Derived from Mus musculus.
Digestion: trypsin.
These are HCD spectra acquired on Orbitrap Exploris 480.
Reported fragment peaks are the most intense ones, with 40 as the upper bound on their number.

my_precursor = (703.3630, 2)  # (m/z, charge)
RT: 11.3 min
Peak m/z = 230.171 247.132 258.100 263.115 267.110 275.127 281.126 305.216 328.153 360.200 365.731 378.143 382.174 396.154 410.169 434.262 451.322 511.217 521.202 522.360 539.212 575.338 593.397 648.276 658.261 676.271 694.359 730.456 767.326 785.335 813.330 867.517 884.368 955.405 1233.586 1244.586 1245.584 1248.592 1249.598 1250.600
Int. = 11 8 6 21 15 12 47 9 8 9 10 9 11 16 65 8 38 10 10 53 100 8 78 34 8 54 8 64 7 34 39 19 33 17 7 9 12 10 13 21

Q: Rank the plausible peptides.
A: [+42.0106]-THEEHHAAK[+304.2071]
Estimated confidence: 99%
Close rivals: nothing close

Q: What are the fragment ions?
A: 247.132 int HH-CO, 263.115 b2-H2O+, 267.110 int HE, 275.127 int HH, 281.126 b2+, 305.216 tag ion, 365.731 y4++, 378.143 int HEE-H2O, 382.174 a3+, 396.154 int HEE, 410.169 b3+, 434.262 y5++, 451.322 y1+, 511.217 a4+, 521.202 b4-H2O+, 522.360 y2+, 539.212 b4+, 593.397 y3+, 648.276 a5+, 658.261 b5-H2O+, 676.271 b5+, 694.359 parent-H2O++, 730.456 y4+, 785.335 a6+, 813.330 b6+, 867.517 y5+, 884.368 b7+, 955.405 b8+

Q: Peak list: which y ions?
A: y1, y2, y3, y4 and y5.